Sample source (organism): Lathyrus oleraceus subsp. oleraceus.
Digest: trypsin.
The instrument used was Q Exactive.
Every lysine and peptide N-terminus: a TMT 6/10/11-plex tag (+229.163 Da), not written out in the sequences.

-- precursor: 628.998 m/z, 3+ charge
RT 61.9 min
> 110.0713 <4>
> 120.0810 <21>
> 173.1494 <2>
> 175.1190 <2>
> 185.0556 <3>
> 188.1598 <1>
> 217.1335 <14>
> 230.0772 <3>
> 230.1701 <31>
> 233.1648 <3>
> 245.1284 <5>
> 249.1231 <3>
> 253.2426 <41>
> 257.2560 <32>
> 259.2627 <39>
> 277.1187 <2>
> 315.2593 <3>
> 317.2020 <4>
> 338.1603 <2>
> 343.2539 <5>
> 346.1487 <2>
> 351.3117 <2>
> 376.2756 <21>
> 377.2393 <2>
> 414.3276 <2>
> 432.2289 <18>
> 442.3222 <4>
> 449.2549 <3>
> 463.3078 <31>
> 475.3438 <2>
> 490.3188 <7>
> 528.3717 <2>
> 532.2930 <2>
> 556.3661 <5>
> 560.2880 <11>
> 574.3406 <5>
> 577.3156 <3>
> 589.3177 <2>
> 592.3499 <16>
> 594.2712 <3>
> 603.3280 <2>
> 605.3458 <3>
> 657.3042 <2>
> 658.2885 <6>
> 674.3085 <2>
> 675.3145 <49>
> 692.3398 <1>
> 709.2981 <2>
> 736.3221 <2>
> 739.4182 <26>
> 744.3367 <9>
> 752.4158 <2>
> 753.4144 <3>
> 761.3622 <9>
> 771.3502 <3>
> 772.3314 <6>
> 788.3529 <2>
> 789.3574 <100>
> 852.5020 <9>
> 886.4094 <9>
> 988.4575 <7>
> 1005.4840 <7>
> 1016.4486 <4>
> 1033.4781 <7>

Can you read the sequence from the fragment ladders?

Precursor: m/z 628.998; charge: 3+; neutral mass: 1883.972 Da.

y series read C-terminus first; origin at water plus a proton (19.018):
y1 376.2756: +357.2578 = K(+229.16)
y2 463.3078: +87.0322 = S
y3 592.3499: +129.0421 = E
y4 739.4182: +147.0683 = F
y5 852.5020: +113.0838 = L/I
Step from the final y ion to the whole peptide (MH+): 1032.48 = a gap, left open

Beginning at a proton (1.007), read the b ions from the N-terminus:
b1 317.2020: +316.1947 = S with the terminal +229.16
b2 432.2289: +115.0269 = D
b3 560.2880: +128.0591 = Q
b4 675.3145: +115.0265 = D
b5 789.3574: +114.0429 = N
b6 886.4094: +97.0520 = P
b7 1033.4781: +147.0687 = F

Peptide match SDQDNPFIFESK; calc. mass 1883.967 Da. The masses do not tell L from I, so that choice is not read from the ladders.

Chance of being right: 99%
Ion assignments: 376.28 (y1+) | 463.31 (y2+) | 592.35 (y3+) | 739.42 (y4+) | 852.50 (y5+) | 317.20 (b1+) | 432.23 (b2+) | 560.29 (b3+) | 675.31 (b4+) | 789.36 (b5+) | 886.41 (b6+) | 1033.48 (b7+) | 574.34 (y3-H2O+) | 657.30 (b4-H2O+) | 658.29 (b4-NH3+) | 771.35 (b5-H2O+) | 772.33 (b5-NH3+) | 1016.45 (b7-NH3+) | 532.29 (a3+) | 761.36 (a5+) | 1005.48 (a7+) | 217.13 (internal-PF-CO) | 230.08 (internal-DN) | 245.13 (internal-PF) | 249.12 (internal-FE-CO) | 277.12 (internal-FE) | 120.08 (imm. F) | 230.17 (cleaved tag)